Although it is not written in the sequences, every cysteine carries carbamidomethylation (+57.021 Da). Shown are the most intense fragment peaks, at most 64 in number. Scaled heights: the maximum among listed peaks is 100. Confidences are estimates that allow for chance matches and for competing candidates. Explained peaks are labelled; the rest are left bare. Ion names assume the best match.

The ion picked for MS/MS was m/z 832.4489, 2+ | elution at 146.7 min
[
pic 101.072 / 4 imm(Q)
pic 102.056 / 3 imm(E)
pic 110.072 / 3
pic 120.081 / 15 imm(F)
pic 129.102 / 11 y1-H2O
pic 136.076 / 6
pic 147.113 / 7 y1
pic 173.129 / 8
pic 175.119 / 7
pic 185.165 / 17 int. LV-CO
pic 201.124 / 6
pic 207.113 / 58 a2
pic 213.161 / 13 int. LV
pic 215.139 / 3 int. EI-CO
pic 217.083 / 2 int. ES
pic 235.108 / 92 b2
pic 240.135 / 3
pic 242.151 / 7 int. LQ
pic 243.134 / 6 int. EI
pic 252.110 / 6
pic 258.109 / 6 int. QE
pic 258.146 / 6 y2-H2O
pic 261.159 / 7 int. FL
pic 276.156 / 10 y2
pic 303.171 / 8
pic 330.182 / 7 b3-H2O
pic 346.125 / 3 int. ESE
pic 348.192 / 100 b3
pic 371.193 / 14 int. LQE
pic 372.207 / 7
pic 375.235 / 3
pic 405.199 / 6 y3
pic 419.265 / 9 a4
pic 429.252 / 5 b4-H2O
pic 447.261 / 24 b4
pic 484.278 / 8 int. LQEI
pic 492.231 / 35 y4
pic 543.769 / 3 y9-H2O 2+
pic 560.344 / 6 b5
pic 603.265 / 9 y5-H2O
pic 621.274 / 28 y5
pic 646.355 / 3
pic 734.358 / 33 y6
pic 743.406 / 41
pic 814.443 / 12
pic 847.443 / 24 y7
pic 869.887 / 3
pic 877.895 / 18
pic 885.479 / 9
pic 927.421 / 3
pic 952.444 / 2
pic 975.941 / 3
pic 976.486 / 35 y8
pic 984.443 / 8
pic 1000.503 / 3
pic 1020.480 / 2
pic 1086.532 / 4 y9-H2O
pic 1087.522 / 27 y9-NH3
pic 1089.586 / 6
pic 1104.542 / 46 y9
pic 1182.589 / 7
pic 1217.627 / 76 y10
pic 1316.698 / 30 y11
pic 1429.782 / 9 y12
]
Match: SFLVLQEILESEEK
Probability: 99%
Close rivals: none close
Mods: none | Calculated monoisotopic mass: 1662.8716 Da | Mass error: +7.0 ppm | Share of listed intensity explained: 82% | Source protein: PDZ and LIM domain protein 1 (PDLIM1, O00151) | Neutral mass: 1662.883 Da

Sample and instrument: The biological source of the sample is Homo sapiens. Experimental condition: material: stimulated saliva; extract: LysC and trypsin digest; method: nano-LC C18 reversed phase, Q Exactive HF, top12 DDA HCD. Fragmentation: HCD.